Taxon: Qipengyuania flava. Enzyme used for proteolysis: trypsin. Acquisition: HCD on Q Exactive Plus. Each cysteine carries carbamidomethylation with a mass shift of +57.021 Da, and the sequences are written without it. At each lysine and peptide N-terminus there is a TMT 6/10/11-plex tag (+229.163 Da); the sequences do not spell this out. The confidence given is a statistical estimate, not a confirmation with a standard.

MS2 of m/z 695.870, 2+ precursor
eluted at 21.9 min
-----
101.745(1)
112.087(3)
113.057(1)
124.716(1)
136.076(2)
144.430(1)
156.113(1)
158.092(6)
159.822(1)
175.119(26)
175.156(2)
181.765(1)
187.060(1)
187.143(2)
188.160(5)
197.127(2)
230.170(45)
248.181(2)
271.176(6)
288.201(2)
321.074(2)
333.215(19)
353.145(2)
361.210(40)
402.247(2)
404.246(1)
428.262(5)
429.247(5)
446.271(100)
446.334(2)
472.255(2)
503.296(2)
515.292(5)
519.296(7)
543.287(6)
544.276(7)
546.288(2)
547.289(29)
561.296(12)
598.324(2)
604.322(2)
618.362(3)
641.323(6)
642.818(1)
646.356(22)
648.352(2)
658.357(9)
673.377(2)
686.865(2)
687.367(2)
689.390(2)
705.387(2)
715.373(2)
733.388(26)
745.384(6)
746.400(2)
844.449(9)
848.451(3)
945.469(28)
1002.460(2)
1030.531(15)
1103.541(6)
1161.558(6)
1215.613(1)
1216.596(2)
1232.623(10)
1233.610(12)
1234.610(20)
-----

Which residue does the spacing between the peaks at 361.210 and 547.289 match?
The gap amounts to 186.079; the matching residue is tryptophan (W) at residue mass 186.079.

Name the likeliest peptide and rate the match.
MWVSPN[+0.9840]GTIR [confident]

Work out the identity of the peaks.
112.087 -> immonium R-NH3; 158.092 -> y1-NH3; 175.119 -> y1; 230.170 -> whole tag; 271.176 -> y2-NH3; 288.201 -> y2; 333.215 -> a1; 361.210 -> b1; 428.262 -> y4-H2O; 429.247 -> y4-NH3; 446.271 -> y4; 519.296 -> a2; 543.287 -> y5-H2O; 544.276 -> y5-NH3; 547.289 -> b2; 561.296 -> y5; 618.362 -> a3; 641.323 -> y6-NH3; 646.356 -> b3; 658.357 -> y6; 686.865 -> precursor-H2O++; 687.367 -> precursor-H2O++ 13C; 715.373 -> b4-H2O; 733.388 -> b4; 745.384 -> y7; 844.449 -> y8; 945.469 -> b6; 1030.531 -> y9; 1103.541 -> b8

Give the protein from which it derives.
Isocitrate dehydrogenase [NADP] (icd, A0A3T1CJN4), residues 91 to 100 (other genes whose proteins hold it: 1).

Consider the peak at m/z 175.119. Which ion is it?
m/z 175.119 is due to y1, that is, the last residue (R), charge 1+.